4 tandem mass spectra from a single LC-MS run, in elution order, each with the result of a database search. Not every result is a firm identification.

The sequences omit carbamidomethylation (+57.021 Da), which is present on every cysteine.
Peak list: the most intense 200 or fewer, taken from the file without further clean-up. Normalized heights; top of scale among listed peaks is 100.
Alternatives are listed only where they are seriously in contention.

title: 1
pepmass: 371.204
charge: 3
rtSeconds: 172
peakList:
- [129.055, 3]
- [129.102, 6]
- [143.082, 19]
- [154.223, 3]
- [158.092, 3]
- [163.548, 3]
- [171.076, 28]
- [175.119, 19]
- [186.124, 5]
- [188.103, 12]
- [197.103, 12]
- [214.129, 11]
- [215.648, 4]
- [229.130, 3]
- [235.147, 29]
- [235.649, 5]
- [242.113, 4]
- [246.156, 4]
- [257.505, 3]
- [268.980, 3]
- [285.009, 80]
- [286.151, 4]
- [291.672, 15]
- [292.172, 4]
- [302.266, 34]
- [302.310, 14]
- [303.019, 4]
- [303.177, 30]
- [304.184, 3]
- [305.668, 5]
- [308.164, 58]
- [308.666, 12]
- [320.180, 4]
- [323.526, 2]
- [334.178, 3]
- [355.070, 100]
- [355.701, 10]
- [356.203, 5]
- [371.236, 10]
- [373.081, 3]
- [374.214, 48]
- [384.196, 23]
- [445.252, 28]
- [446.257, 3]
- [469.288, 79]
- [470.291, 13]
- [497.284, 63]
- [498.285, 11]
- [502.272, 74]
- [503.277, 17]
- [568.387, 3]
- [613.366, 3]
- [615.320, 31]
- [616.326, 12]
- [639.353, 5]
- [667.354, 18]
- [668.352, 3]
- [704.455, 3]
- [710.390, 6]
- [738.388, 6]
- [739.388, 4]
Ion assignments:
175.119,y1 +R
246.156,y2 +A
303.177,y3 +G
374.214,y4 +A
445.252,y5 +A
502.272,y6 +G
615.320,y7 +P[Oxidation]
308.164,y7++
214.129,b2 +GR
384.196,b4 +P[Oxidation]G
497.284,b5 +L
305.668,b6++ +P[Oxidation]
667.354,b7 +G
334.178,b7++
738.388,b8 +A
158.092,y1-NH3
229.130,y2-NH3
286.151,y3-NH3
356.203,y4-H2O
197.103,b2-NH3
469.288,a5
639.353,a7
710.390,a8
143.082,AA internal
171.076,P[Oxidation]G internal
242.113,P[Oxidation]GA internal
304.184,y3 isotope
308.666,y7++ isotope
446.257,y5 isotope
470.291,a5 isotope
498.285,b5 isotope
503.277,y6 isotope
616.326,y7 isotope
668.352,b7 isotope
739.388,b8 isotope
Call: GRP[Oxidation]GLP[Oxidation]GAAGAR (confidence 75%)

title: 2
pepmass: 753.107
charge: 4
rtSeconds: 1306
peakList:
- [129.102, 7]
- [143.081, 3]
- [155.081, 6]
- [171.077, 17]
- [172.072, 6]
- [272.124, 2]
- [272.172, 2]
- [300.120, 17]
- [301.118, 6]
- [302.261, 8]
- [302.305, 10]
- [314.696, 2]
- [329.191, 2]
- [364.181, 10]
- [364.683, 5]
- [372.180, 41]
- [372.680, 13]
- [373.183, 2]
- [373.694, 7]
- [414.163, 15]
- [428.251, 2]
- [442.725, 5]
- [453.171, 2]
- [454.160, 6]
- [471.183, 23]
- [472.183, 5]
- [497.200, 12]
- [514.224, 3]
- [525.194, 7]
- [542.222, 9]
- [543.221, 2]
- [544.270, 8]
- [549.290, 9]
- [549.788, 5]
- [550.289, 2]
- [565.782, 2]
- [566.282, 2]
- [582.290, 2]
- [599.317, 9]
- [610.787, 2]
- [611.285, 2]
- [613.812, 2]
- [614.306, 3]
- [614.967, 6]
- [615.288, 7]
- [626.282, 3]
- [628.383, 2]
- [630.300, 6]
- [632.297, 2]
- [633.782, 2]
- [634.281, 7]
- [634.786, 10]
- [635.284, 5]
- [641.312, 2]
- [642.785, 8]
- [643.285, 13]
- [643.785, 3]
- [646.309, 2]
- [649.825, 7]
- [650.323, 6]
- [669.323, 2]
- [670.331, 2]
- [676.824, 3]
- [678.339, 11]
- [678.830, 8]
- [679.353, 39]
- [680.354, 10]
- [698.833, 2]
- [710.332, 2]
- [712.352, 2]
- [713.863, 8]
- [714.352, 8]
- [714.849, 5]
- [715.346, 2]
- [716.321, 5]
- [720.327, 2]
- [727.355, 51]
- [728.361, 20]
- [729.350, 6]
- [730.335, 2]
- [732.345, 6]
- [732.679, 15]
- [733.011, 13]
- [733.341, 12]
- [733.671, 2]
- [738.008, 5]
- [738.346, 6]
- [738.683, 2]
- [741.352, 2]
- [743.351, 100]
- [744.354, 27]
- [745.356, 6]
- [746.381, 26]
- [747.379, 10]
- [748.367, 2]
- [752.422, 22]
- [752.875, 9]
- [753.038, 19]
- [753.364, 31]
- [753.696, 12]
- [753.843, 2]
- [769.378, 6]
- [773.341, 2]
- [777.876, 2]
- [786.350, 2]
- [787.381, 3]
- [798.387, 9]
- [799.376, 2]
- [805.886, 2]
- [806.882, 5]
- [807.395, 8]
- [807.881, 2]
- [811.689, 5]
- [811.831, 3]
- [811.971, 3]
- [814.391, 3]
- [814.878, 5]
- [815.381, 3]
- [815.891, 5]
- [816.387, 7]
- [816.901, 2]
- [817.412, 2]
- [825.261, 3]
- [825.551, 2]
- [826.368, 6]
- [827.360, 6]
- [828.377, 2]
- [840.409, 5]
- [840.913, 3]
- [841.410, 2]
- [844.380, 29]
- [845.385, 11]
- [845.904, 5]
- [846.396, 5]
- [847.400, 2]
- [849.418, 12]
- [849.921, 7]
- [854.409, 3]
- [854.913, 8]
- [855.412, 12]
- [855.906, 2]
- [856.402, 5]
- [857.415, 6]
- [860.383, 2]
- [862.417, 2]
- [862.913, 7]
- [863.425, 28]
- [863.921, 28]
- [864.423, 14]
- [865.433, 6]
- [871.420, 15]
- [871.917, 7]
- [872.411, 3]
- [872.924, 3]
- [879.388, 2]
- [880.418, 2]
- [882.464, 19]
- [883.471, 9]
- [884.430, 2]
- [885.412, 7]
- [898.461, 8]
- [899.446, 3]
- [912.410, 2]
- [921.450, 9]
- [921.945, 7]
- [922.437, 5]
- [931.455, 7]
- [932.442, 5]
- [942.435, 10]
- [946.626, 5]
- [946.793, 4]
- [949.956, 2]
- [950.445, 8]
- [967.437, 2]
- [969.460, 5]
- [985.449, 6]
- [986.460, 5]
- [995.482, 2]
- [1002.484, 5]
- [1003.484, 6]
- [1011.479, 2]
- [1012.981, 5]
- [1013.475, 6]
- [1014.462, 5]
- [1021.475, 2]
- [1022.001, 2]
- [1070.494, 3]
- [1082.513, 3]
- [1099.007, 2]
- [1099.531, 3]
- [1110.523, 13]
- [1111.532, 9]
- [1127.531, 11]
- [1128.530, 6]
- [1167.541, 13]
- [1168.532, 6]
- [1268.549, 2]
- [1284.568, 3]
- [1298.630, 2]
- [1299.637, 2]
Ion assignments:
272.172,y2 +PR
329.191,y3 +G
630.300,y6 +GPM[Oxidation]
743.351,y7 +P[Oxidation]
372.180,y7++
814.391,y8 +A
871.420,y9 +G
985.449,y10 +N
1284.568,y13 +P[Oxidation]GE
642.785,y13++
946.793,y29+++
172.072,b2 +NG
301.118,b3 +E
716.321,b7
773.341,b8 +G
844.380,b9 +A
1014.462,b11 +P[Oxidation]G
1127.531,b12 +L
806.882,b17++
863.425,b18++ +L
1012.981,b21++ +P[Oxidation]GE
732.679,b23+++ +NG
679.353,y7-CH4SO
921.450,y10-CH4SO
610.787,y13-CH4SO++
633.782,y13-H2O++
634.281,y13-NH3++
826.368,b9-H2O
827.360,b9-NH3
1110.523,b12-NH3
712.352,b15-H2O++
769.378,b16-H2O++
854.409,b18-H2O++
854.913,b18-NH3++
816.387,a9
986.460,a11
300.120,P[Oxidation]GE internal
414.163,P[Oxidation]GEN internal
428.251,LKGE internal
471.183,P[Oxidation]GENG internal
472.183,P[Oxidation]GPM[Oxidation]G internal
542.222,P[Oxidation]GENGA internal
372.680,y7++ isotope
373.183,y7++ 2nd isotope
543.221,P[Oxidation]GENGA internal isotope
611.285,y13-CH4SO++ isotope
634.786,y13-NH3++ isotope
635.284,y13-NH3++ 2nd isotope
680.354,y7-CH4SO isotope
733.011,b23+++ isotope
733.341,b23+++ 2nd isotope
733.671,b23+++ 3rd isotope
744.354,y7 isotope
745.356,y7 2nd isotope
845.385,b9 isotope
855.412,b18-NH3++ isotope
855.906,b18-NH3++ 2nd isotope
856.402,b18-NH3++ 3rd isotope
863.921,b18++ isotope
864.423,b18++ 2nd isotope
1013.475,b21++ isotope
1111.532,b12-NH3 isotope
1128.530,b12 isotope
Call: NGEKGETGAP[Oxidation]GLKGENGLP[Oxidation]GENGAP[Oxidation]GPM[Oxidation]GPR (confidence 25%); alternatively NGEKGETGAP[Oxidation]GLKGENGLP[Oxidation]GENGAP[Oxidation]GP[Oxidation]MGPR (confidence 5%); alternatively NGEKGETGAP[Oxidation]GLKGENGLP[Oxidation]GENGAP[Oxidation]GPMGP[Oxidation]R (confidence 5%)
Localization is not certain.

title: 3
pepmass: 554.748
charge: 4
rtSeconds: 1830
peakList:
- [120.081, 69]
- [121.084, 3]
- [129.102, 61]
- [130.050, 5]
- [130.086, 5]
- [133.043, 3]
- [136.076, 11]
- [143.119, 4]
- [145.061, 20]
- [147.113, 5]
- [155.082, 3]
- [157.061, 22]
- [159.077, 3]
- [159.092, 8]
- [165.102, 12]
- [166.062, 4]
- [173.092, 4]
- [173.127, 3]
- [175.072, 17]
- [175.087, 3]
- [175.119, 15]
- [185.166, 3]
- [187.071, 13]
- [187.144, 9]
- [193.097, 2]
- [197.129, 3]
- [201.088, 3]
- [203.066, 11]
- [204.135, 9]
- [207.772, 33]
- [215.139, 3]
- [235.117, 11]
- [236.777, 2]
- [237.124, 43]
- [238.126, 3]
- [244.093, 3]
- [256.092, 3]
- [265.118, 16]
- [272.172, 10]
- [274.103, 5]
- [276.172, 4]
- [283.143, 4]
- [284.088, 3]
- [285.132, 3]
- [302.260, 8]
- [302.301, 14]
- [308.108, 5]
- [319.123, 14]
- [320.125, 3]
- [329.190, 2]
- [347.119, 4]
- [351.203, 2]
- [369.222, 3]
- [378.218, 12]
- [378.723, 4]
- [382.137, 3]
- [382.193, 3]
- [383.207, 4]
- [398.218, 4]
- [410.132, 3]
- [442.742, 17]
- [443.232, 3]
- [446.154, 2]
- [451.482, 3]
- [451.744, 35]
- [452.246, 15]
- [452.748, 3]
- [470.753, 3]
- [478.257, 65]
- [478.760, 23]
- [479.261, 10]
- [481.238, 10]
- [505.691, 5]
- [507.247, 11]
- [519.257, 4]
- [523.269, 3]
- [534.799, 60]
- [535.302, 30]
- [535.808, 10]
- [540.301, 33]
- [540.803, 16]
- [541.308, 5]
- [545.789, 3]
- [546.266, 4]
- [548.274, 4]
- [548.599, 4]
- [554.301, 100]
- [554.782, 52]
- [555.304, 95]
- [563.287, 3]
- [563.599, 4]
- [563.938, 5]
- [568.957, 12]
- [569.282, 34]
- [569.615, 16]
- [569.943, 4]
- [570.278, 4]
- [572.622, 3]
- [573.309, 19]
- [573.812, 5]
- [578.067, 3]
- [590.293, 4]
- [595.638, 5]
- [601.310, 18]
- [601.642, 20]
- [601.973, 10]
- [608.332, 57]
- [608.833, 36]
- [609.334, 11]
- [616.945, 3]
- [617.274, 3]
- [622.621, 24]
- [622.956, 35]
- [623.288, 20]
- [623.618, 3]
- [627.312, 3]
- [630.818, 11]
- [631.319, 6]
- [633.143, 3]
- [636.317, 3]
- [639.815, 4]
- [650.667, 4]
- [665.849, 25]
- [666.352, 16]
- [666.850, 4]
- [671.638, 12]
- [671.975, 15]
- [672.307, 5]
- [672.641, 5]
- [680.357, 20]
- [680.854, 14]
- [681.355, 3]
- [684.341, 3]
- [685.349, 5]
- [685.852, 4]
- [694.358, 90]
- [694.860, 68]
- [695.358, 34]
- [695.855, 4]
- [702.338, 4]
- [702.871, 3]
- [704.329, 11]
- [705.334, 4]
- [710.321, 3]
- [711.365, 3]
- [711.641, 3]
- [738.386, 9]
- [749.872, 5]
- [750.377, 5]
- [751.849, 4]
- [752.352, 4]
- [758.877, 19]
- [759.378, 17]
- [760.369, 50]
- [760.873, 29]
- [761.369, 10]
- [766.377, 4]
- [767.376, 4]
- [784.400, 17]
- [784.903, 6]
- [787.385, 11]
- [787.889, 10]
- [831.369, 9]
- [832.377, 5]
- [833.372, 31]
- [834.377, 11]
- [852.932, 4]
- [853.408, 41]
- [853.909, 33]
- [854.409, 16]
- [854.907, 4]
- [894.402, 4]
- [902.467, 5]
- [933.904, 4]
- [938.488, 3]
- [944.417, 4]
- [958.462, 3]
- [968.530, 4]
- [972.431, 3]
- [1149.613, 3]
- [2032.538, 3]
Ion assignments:
175.119,y1 +R
451.744,y8++
573.309,y10++ +KD
630.818,y11++ +D
680.357,y12++ +V
760.369,y13++ +C
507.247,y13+++
853.408,y14++ +W
569.282,y14+++
622.621,y15+++ +C
671.638,y16+++ +F
203.066,b2 +SD
443.232,y4-H2O
442.742,y8-H2O++
751.849,y13-NH3++
175.072,a2
120.081,immonium F
133.043,immonium C(cam)
159.092,immonium W
121.084,immonium F isotope
452.246,y8++ isotope
452.748,y8++ 2nd isotope
569.615,y14+++ isotope
573.812,y10++ isotope
622.956,y15+++ isotope
623.288,y15+++ 2nd isotope
623.618,y15+++ 3rd isotope
631.319,y11++ isotope
671.975,y16+++ isotope
672.307,y16+++ 2nd isotope
672.641,y16+++ 3rd isotope
680.854,y12++ isotope
681.355,y12++ 2nd isotope
752.352,y13-NH3++ isotope
760.873,y13++ isotope
761.369,y13++ 2nd isotope
853.909,y14++ isotope
854.409,y14++ 2nd isotope
854.907,y14++ 3rd isotope
Call: SDFCWCVDKDGREVQGTR as its M+1 isotope (confidence 98%)

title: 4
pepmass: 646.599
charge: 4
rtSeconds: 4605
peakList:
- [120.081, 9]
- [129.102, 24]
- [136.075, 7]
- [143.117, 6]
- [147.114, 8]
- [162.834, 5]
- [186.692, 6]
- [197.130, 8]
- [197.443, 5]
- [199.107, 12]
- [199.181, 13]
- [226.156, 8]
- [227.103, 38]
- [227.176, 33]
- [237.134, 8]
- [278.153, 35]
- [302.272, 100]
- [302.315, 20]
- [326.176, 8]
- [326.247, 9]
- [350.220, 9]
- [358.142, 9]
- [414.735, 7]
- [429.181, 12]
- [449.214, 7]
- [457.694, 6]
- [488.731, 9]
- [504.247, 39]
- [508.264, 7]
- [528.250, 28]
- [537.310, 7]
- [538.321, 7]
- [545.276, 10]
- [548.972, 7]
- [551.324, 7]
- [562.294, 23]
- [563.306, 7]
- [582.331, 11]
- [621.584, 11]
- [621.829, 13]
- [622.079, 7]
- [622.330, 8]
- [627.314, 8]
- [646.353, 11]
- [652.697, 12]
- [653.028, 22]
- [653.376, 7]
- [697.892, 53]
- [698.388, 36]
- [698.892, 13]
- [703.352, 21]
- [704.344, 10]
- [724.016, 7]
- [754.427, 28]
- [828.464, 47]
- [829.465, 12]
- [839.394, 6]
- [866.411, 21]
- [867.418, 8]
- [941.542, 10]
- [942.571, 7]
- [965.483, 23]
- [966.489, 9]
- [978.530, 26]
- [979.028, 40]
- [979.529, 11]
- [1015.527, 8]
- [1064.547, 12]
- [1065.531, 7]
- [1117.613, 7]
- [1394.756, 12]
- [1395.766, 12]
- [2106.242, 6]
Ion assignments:
147.114,y1 +K
278.153,y2 +M
504.247,y4 +PE
828.464,y7 +PKV
414.735,y7++
941.542,y8 +L
1394.756,y12
697.892,y12++
754.427,y13++ +L
548.972,y14+++ +H
978.530,y17++ +PDV
652.697,y17+++
621.584,y22++++
197.130,b2 +VP
326.176,b3 +E
528.250,b5 +MA
627.314,b6 +V
839.394,b8 +PD
129.102,y1-H2O
350.220,VHL internal
358.142,PEM internal
429.181,PEMA internal
449.214,PDVH internal
562.294,PDVHL internal
653.028,y17+++ isotope
698.388,y12++ isotope
698.892,y12++ 2nd isotope
829.465,y7 isotope
979.028,y17++ isotope
979.529,y17++ 2nd isotope
1395.766,y12 isotope
Call: VPEMAVPDVHLPEVQLPKVPEMK as its M+1 isotope (confidence 99%)

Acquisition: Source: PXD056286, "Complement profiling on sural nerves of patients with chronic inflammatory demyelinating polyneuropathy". The sample is from Homo sapiens. Conditions of this sample: material: sural nerve. Digest: trypsin. The spectra come from Q Exactive HF, and fragmentation was by HCD.